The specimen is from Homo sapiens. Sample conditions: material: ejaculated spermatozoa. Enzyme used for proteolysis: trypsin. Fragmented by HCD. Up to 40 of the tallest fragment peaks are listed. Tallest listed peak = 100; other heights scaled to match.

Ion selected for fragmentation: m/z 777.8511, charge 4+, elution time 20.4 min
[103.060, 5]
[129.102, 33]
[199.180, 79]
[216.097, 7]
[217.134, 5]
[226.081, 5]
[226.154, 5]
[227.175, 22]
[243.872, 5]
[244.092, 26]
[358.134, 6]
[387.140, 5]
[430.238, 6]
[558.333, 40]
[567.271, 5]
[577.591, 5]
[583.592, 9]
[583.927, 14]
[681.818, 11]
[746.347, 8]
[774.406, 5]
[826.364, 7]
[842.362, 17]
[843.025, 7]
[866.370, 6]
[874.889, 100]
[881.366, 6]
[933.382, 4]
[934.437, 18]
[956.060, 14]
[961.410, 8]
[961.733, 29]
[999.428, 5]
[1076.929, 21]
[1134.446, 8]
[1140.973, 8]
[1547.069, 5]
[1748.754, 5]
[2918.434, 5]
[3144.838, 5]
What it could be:
- LLNENPFKC[+57.0215]EDPC[+57.0215]EGENKC[+57.0215]SEPRASK, good, 90%
Modified residues: carbamidomethylation on C9, carbamidomethylation on C13 and carbamidomethylation on C19
Theoretical neutral mass: 3107.3747 Da
Precursor mass error: +0.2 ppm
From protein: A-kinase anchor protein 4 (AKAP4, Q5JQC9)
Position in protein: 637-662
Species: Homo sapiens
Order not shown by the fragments: N3-N5, P6-F7, C9-D11, G15-K18, S20-E21, P22-K26
Matched peaks: 129.10 -> y1-H2O; 199.18 -> a2; 216.10 -> internal-NE-CO; 226.08 -> internal-NE-H2O; 227.18 -> b2; 244.09 -> internal-NE; 358.13 -> internal-NEN; 558.33 -> y5; 567.27 -> b5-NH3; 583.59 -> y15+++; 583.93 -> y15+++ iso1; 681.82 -> y12++; 746.35 -> y13++; 774.41 -> y7; 826.36 -> y14++; 842.36 -> y21+++; 866.37 -> y15-NH3++; 874.89 -> y15++; 934.44 -> y8; 961.41 -> y24+++; 1076.93 -> y18++; 1140.97 -> y19++; 1748.75 -> y15